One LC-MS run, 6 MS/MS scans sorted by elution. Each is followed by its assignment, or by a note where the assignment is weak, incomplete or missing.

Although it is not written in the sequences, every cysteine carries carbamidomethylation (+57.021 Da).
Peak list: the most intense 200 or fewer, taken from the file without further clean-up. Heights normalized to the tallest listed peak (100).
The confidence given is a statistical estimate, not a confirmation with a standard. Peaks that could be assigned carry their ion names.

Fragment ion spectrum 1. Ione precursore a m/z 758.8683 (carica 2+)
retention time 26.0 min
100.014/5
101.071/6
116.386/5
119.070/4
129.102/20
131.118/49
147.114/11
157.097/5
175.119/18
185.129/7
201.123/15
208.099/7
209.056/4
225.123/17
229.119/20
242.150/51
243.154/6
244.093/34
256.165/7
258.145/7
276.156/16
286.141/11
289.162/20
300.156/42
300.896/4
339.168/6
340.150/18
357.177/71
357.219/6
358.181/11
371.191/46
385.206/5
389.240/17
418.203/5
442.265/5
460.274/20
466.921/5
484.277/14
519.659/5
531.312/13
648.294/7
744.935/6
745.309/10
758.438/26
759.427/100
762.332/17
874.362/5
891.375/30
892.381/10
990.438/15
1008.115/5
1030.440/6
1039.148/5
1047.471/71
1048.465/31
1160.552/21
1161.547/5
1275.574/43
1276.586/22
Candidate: no peptide assigned
Measured neutral mass: 1515.722 Da

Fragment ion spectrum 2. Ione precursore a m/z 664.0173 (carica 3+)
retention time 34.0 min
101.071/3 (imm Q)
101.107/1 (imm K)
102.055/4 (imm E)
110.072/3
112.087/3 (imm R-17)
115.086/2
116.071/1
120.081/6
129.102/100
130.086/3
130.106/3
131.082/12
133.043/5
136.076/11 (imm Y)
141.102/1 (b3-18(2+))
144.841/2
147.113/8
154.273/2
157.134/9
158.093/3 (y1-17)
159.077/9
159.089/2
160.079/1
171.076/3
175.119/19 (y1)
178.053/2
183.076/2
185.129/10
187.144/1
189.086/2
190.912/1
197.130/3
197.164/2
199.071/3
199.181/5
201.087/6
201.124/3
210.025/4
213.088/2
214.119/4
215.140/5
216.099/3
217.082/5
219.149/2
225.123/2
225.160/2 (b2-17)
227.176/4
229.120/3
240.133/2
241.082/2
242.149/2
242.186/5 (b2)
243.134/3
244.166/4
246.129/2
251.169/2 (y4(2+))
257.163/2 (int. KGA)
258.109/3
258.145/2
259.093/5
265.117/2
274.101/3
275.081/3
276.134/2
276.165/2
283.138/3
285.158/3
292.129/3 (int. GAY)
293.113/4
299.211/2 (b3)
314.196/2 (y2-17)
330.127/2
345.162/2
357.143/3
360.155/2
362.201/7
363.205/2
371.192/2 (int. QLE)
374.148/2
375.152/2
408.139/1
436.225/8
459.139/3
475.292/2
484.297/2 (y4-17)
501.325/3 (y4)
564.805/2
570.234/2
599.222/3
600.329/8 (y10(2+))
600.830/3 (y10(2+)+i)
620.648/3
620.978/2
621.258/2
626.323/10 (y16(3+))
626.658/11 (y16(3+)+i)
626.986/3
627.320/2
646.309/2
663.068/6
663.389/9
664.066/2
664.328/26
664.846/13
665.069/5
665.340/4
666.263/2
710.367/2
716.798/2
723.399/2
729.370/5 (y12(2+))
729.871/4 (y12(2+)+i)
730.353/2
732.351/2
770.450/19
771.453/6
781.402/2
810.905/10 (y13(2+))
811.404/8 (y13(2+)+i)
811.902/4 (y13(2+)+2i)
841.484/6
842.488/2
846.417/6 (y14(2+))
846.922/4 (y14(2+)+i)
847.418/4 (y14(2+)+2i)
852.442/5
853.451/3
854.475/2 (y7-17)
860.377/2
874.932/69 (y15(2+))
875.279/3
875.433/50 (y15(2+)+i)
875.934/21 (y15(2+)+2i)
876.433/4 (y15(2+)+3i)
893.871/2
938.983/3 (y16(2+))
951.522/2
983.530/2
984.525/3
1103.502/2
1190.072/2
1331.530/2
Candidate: LKGAYEEGQE[+14.0157]QLEAVRR
Match confidence: outside chance, 30%
Not ruled out: LKGAYE[+14.0157]EGQEQLEAVRR, outside chance, 15%; LKGAYEE[+14.0157]GQEQLEAVRR, outside chance, 15%; LKGAYEEGQEQLE[+14.0157]AVRR, outside chance, 10%
These differ only in where the modification sits.
Measured neutral mass: 1989.030 Da

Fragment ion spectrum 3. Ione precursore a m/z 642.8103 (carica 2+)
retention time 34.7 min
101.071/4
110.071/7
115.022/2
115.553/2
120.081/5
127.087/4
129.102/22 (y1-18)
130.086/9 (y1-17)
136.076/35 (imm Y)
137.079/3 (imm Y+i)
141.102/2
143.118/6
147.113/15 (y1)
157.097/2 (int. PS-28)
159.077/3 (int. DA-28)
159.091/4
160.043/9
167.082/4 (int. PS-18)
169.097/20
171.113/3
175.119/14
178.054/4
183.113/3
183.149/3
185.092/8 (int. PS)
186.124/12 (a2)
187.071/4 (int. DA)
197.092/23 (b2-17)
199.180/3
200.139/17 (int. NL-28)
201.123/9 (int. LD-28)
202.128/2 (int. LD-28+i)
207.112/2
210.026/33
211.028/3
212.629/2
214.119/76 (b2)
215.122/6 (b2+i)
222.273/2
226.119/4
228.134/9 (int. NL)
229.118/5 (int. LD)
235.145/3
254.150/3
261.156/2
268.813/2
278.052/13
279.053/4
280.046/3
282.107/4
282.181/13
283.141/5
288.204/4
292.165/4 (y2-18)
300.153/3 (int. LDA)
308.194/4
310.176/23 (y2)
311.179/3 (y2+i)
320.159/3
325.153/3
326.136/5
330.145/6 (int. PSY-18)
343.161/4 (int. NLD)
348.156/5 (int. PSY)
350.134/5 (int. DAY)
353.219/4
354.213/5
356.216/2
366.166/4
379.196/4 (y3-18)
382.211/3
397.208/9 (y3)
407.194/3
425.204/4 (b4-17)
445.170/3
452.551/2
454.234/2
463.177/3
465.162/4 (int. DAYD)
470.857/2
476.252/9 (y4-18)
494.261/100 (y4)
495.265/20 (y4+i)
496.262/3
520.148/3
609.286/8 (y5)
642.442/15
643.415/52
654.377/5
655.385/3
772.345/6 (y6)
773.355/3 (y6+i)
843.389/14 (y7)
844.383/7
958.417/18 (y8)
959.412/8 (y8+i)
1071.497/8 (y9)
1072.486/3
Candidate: VNLDAYDPSYK
Match confidence: secure, 99%
Elemental formula: C58H85N13O20
Measured neutral mass: 1283.606 Da
Cleavage: one end was not made by the enzyme

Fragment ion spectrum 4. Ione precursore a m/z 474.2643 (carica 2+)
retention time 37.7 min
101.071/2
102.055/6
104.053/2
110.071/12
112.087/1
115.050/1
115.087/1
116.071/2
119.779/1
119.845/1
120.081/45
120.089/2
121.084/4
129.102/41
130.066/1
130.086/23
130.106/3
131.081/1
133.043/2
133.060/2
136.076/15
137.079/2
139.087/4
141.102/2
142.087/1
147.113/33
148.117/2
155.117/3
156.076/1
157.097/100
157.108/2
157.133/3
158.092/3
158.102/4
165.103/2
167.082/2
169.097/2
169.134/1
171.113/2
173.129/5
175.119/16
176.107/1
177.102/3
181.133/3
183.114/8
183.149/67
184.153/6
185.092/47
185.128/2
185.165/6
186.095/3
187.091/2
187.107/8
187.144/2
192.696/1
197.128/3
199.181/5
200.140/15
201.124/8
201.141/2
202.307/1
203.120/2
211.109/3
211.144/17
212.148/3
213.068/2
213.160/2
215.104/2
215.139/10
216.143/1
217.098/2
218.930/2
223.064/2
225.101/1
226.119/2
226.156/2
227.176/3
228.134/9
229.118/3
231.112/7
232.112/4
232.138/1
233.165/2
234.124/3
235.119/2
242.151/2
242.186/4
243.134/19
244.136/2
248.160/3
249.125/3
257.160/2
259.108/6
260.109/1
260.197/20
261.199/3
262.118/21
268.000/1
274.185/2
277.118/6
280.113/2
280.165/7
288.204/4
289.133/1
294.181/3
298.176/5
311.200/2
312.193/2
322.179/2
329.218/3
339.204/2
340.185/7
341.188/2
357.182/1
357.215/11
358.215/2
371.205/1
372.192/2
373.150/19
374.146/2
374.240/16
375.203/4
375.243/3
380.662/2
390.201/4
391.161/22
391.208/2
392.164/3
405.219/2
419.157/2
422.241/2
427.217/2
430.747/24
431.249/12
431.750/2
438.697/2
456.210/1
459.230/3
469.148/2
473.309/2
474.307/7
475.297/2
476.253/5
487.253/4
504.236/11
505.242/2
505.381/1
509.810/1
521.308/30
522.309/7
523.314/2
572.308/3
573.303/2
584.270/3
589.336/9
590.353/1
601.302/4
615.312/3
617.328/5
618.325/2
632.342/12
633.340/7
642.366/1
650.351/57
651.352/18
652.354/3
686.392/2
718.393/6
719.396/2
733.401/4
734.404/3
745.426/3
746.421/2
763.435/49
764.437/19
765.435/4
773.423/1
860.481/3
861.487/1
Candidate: no confident match
Measured neutral mass: 946.514 Da

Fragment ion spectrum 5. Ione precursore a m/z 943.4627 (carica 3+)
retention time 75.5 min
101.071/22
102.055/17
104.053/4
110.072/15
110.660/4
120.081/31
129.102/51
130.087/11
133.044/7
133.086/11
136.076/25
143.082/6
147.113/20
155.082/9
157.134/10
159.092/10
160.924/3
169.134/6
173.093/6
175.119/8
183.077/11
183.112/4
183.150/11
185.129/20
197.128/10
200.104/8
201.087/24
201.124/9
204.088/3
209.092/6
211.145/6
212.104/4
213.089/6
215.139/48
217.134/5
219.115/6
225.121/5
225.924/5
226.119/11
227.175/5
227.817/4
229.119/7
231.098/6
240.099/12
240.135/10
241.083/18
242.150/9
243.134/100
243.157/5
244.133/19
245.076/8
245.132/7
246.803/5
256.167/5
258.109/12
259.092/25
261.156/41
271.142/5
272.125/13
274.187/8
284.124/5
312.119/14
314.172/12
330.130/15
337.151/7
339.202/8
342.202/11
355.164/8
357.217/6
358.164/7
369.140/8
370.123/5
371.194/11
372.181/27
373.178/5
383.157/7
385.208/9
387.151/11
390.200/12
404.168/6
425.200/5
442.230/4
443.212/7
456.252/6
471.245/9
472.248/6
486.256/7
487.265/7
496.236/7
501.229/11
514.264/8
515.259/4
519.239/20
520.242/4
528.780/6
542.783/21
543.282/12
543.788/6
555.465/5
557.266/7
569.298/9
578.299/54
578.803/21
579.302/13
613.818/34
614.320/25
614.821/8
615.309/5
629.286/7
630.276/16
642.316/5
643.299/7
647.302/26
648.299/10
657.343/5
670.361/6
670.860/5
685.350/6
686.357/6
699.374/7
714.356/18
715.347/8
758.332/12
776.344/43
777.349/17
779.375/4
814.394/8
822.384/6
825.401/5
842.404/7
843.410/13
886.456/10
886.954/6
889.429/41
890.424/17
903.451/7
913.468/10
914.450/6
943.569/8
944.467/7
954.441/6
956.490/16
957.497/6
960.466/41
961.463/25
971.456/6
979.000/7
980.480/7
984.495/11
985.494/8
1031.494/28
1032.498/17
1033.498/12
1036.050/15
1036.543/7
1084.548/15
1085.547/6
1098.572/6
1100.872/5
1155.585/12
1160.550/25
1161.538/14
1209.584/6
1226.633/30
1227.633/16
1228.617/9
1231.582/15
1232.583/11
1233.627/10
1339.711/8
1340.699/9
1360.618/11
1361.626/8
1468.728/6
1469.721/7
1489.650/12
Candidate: none found
Measured neutral mass: 2827.366 Da

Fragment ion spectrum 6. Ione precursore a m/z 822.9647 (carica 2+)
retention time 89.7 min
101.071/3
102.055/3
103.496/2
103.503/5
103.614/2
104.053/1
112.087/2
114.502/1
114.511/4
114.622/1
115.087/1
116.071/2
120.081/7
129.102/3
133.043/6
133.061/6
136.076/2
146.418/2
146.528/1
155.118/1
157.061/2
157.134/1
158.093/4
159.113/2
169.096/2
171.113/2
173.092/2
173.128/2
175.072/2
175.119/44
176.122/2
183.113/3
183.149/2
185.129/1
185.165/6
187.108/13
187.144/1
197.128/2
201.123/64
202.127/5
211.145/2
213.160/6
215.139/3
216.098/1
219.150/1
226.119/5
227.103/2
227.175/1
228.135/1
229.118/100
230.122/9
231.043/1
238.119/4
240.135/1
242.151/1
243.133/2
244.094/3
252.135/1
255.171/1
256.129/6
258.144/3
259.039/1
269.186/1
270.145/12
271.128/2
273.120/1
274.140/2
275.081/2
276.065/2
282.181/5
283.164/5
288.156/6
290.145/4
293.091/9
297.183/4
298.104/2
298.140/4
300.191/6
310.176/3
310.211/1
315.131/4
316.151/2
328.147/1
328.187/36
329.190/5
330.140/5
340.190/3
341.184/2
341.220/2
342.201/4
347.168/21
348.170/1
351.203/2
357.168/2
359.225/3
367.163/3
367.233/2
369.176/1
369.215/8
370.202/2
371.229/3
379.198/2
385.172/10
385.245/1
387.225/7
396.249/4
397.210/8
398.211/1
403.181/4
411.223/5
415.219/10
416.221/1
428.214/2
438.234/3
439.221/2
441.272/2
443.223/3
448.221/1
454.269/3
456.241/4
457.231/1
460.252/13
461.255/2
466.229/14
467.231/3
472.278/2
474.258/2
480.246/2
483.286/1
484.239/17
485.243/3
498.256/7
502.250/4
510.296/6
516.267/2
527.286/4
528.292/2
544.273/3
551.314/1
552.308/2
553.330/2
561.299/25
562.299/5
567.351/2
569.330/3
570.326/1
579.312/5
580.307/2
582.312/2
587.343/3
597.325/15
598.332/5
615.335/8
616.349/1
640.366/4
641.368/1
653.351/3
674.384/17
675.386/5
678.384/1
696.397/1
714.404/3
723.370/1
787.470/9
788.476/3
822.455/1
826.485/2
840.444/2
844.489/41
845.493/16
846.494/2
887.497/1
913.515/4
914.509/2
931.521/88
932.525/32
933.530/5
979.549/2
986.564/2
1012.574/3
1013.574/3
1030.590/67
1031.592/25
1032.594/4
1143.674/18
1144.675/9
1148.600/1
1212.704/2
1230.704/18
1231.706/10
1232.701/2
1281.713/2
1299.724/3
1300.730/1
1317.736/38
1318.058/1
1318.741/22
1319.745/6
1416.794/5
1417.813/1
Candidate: no peptide assigned
Measured neutral mass: 1643.915 Da

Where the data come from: Proteolytic enzyme: trypsin. Mass spectrometer Q Exactive Plus, fragmentation HCD.